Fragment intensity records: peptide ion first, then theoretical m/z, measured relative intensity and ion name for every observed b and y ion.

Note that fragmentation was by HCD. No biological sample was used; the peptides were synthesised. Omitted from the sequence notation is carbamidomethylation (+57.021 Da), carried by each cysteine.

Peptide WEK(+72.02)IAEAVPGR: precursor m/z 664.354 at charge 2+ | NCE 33
1141.621 102 = y10 / 1012.579 140 = y9 / 900.446 210 = b7 / 829.409 730 = b6 / 812.462 506 = y8 / 699.378 910 = y7 /
628.341 309 = y6 / 516.245 666 = b3 / 499.299 312 = y5 / 428.262 162 = y4 / 329.193 794 = y3 / 316.129 292 = b2 /
232.140 83 = y2 / 175.119 999 = y1

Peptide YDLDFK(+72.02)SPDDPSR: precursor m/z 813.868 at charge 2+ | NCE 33
1463.665 27 = y12 / 1348.638 68 = y11 / 1235.554 266 = y10 / 1120.527 269 = y9 / 973.458 427 = y8 / 854.393 15 = b6 /
773.342 745 = y7 / 686.310 432 = y6 / 654.277 35 = b5 / 589.258 31 = y5 / 560.767 9 = y9++ / 507.209 119 = b4 /
487.233 7 = y8++ / 474.231 195 = y4 / 392.182 46 = b3 / 359.204 999 = y3 / 343.659 6 = y6++ / 279.098 334 = b2 /
262.151 12 = y2 / 175.119 69 = y1

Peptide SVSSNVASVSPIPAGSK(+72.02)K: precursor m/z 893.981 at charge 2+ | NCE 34
1312.747 46 = y13 / 1213.679 369 = y12 / 1142.642 276 = y11 / 1055.609 102 = y10 / 956.541 482 = y9 / 869.509 275 = y8 /
831.421 41 = b9 / 772.456 34 = y7 / 659.372 999 = y6 / 574.283 92 = b6 / 562.320 36 = y5 / 491.282 134 = y4 /
475.215 38 = b5 / 434.261 33 = y3 / 347.229 60 = y2 / 274.140 45 = b3 / 187.108 100 = b2 / 147.113 50 = y1

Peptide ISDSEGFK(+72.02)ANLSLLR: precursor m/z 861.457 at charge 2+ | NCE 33
1608.823 97 = y14 / 1521.791 112 = y13 / 1406.764 148 = y12 / 1319.732 227 = y11 / 1234.595 7 = b11 / 1190.689 999 = y10 /
1133.668 291 = y9 / 1121.511 11 = b10 / 1007.468 8 = b9 / 986.599 767 = y8 / 936.431 18 = b8 / 786.483 891 = y7 /
736.315 33 = b7 / 715.446 370 = y6 / 601.403 130 = y5 / 589.246 25 = b6 / 567.338 7 = y9++ / 561.259 16 = b10++ /
532.225 22 = b5 / 504.238 23 = b9++ / 493.803 17 = y8++ / 488.319 293 = y4 / 403.182 56 = b4 / 401.287 97 = y3 /
316.150 82 = b3 / 288.203 125 = y2 / 201.123 126 = b2 / 175.119 223 = y1

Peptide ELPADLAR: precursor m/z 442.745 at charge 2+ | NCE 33
642.357 999 = y6 / 545.304 798 = y5 / 474.267 535 = y4 / 359.240 351 = y3 / 321.682 729 = y6++ / 246.156 59 = y2 /
243.134 69 = b2 / 175.119 287 = y1

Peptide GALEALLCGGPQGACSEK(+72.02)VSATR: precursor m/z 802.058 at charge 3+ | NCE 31
1576.738 78 = y15 / 1519.717 18 = y14 / 1237.584 229 = y11 / 1224.604 16 = b13 / 1180.563 40 = y10 / 1138.554 164 = y21++ /
1115.528 9 = b22++ / 1109.526 9 = y9 / 1065.004 137 = b21++ / 949.495 493 = y8 / 925.430 22 = y17++ / 885.450 100 = b9 /
862.463 269 = y7 / 828.428 82 = b8 / 760.362 347 = y14++ / 733.420 528 = y6 / 731.851 84 = y13++ / 668.398 107 = b7 /
555.314 345 = b6 / 533.304 696 = y5 / 442.230 565 = b5 / 434.236 999 = y4 / 371.193 294 = b4 / 347.204 354 = y3 /
242.150 260 = b3 / 175.119 834 = y1 / 129.066 56 = b2

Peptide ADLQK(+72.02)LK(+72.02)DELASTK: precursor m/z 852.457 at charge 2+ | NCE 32
1404.758 145 = y11 / 1298.684 39 = b10 / 1276.699 523 = y10 / 1076.583 999 = y9 / 963.499 718 = y8 / 941.530 83 = b7 /
763.383 573 = y7 / 741.414 136 = b6 / 685.364 207 = b11++ / 648.356 350 = y6 / 638.853 215 = y10++ / 628.330 331 = b5 /
538.795 52 = y9++ / 519.314 56 = y5 / 482.253 100 = y8++ / 428.214 193 = b4 / 406.230 213 = y4 / 335.193 235 = y3 /
300.155 558 = b3 / 248.160 285 = y2 / 187.071 108 = b2 / 147.113 126 = y1

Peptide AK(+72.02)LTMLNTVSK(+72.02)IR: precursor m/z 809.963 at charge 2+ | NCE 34
1347.766 637 = y11 / 1234.682 912 = y10 / 1133.635 436 = y9 / 1002.594 628 = y8 / 889.510 652 = y7 / 775.467 220 = y6 /
730.417 16 = b6 / 674.420 124 = y5 / 617.333 35 = b5 / 575.351 264 = y4 / 488.319 67 = y3 / 486.292 88 = b4 /
385.245 270 = b3 / 288.203 93 = y2 / 272.160 999 = b2 / 175.119 252 = y1

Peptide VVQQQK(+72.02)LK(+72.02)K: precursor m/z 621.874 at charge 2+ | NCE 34
1143.673 229 = y8 / 1044.605 974 = y7 / 916.546 819 = y6 / 788.488 609 = y5 / 783.436 93 = b6 / 660.429 722 = y4 /
522.806 102 = y7++ / 460.313 610 = y3 / 347.229 999 = y2 / 327.203 264 = b3 / 199.144 659 = b2 / 147.113 700 = y1

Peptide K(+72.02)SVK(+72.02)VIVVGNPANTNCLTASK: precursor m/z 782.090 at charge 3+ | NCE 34
898.561 500 = b7 / 799.492 735 = b6 / 686.408 999 = b5 / 587.340 404 = b4 / 519.314 92 = y5 / 449.784 260 = b7++ /
406.230 342 = y4 / 400.250 234 = b6++ / 387.224 490 = b3 / 305.182 202 = y3 / 288.155 162 = b2 / 234.145 306 = y2 /
147.113 390 = y1

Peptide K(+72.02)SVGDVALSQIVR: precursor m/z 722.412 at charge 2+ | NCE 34
1243.700 416 = y12 / 1156.668 678 = y11 / 1057.600 999 = y10 / 1000.579 227 = y9 / 885.552 375 = y8 / 786.483 521 = y7 /
715.446 287 = y6 / 658.341 26 = b6 / 602.362 243 = y5 / 559.272 84 = b5 / 515.330 103 = y4 / 444.245 24 = b4 /
387.271 68 = y3 / 387.224 253 = b3 / 288.155 369 = b2 / 274.187 92 = y2 / 175.119 478 = y1

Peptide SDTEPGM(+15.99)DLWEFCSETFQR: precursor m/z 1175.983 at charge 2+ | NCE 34
1148.456 90 = b10 / 962.377 91 = b9 / 767.368 999 = y6 / 734.266 88 = b7 / 680.336 301 = y5 / 551.294 867 = y4 /
450.246 409 = y3 / 304.114 445 = b3 / 303.178 375 = y2 / 203.066 420 = b2 / 175.119 579 = y1

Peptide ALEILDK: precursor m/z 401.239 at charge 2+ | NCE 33
730.435 92 = y6 / 617.350 623 = y5 / 488.308 347 = y4 / 375.224 643 = y3 / 314.171 92 = b3 / 262.140 999 = y2 /
185.128 407 = b2 / 147.113 912 = y1

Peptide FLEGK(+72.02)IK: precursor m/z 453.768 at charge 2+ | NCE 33
759.461 312 = y6 / 646.377 999 = y5 / 517.334 456 = y4 / 460.313 81 = y3 / 390.202 9 = b3 / 380.234 9 = y6++ /
261.160 133 = b2 / 260.197 208 = y2 / 147.113 121 = y1